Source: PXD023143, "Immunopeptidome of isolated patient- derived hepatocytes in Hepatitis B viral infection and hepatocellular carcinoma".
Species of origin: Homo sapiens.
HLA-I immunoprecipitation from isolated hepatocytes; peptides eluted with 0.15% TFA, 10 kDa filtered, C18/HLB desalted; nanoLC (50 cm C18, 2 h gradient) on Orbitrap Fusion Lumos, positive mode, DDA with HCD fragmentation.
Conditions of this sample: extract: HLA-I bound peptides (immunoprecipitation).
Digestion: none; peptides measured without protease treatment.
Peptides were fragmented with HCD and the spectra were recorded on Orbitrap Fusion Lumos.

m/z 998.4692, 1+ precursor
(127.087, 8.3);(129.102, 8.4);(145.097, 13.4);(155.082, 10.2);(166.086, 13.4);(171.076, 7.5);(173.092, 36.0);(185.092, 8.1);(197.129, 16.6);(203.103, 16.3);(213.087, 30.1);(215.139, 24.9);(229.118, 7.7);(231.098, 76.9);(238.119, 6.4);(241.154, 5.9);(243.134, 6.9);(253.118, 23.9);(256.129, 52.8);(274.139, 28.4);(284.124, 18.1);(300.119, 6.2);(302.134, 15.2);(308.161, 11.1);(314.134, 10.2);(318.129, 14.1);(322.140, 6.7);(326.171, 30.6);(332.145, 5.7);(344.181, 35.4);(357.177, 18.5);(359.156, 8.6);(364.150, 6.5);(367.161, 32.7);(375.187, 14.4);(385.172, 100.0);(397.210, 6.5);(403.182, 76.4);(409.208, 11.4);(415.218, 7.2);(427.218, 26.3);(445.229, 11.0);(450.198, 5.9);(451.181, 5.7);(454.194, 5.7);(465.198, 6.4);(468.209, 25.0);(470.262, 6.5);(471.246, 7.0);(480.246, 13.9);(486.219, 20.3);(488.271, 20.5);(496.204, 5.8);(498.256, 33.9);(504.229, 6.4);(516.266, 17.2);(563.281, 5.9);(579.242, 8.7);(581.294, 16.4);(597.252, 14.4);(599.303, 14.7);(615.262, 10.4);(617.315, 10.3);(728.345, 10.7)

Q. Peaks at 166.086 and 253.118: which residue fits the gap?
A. The spacing comes out at 87.032. That corresponds to serine (S), residue mass 87.032.

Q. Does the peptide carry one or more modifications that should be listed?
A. No, nothing to report.

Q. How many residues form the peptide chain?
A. The peptide has 9 residues.

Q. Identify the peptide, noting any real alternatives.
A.
1) TATEITESF - 99%

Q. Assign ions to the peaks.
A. 145.097 [a2], 166.086 [y1], 173.092 [b2], 253.118 [y2], 274.139 [b3], 284.124 [ATE-18 internal], 300.119 [TES-18 internal], 302.134 [ATE internal], 318.129 [TES internal], 326.171 [TEI-18 internal], 344.181 [TEI internal], 364.150 [y3-18], 375.187 [a4], 385.172 [b4-18], 403.182 [b4], 415.218 [ATEI internal], 445.229 [TEIT internal], 465.198 [y4-18], 488.271 [a5], 498.256 [b5-18], 516.266 [b5], 599.303 [b6-18], 617.315 [b6], 728.345 [b7-18]

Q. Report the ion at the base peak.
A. m/z 385.172 corresponds to b4-18, i.e. the first 4 residues (TATE), charge 1+ after loss of water.

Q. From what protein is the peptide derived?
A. Intermembrane lipid transfer protein VPS13C (VPS13C, Q709C8), residues 2256 to 2264.

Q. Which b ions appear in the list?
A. b2, b3, b4, b5 and b6.

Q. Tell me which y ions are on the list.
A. y1 and y2.